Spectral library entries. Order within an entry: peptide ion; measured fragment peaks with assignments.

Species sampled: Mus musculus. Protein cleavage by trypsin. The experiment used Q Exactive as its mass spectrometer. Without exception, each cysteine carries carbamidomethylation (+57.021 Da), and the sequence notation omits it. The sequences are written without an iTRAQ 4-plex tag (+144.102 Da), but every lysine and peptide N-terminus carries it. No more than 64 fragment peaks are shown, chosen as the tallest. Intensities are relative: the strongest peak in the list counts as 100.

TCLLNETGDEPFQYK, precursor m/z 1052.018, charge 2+
101.071 2.7 = immonium Q
120.081 7.0 = immonium F
136.076 2.7 = immonium Y
145.109 22.9 = cleaved tag
163.119 3.2
165.102 3.7
217.134 12.4 = int PF-CO
218.162 26.3 = a1
227.102 3.3 = int EP
228.146 4.0
228.183 7.5
244.092 4.5 = int NE
245.128 11.4 = int PF
246.126 8.3 = int CL-CO
246.157 30.9 = b1
246.193 3.3
262.155 8.2
274.103 4.4 = int TGD
274.121 7.6 = int CL
276.134 6.5 = int FQ
291.215 68.3 = y1
315.178 12.1
362.161 3.4
367.123 2.7
373.187 28.0 = int PFQ
378.193 22.1 = a2
385.135 3.3
387.205 2.7 = int CLL
388.177 14.3 = b2-H2O
400.268 9.2
403.145 3.0 = int ETGD
406.188 99.1 = b2
428.262 29.2
454.278 85.4 = y2
491.277 59.3 = a3
501.257 3.8 = b3-H2O
514.177 2.8
518.285 3.7
519.272 100.0 = b3
536.250 3.0 = int PFQY
564.326 14.6 = y3-H2O
565.310 44.1 = y3-NH3
582.336 22.7 = y3
604.363 11.4 = a4
632.357 38.0 = b4
701.376 3.7
718.405 3.4 = a5
728.388 3.2 = b5-H2O
729.406 12.9 = y4
746.399 28.5 = b5
802.464 3.1
809.432 7.1 = y5-NH3
826.459 78.0 = y5
875.442 15.7 = b6
920.464 4.5
937.492 20.0 = y6-H2O
955.501 12.0 = y6
958.478 4.1 = b7-H2O
1070.531 3.3 = y7
1127.550 8.0 = y8
1131.512 3.1 = b9-NH3
1148.538 7.4 = b9
1228.595 8.1 = y9
1277.580 4.0 = b10
Posterior probability: 0.99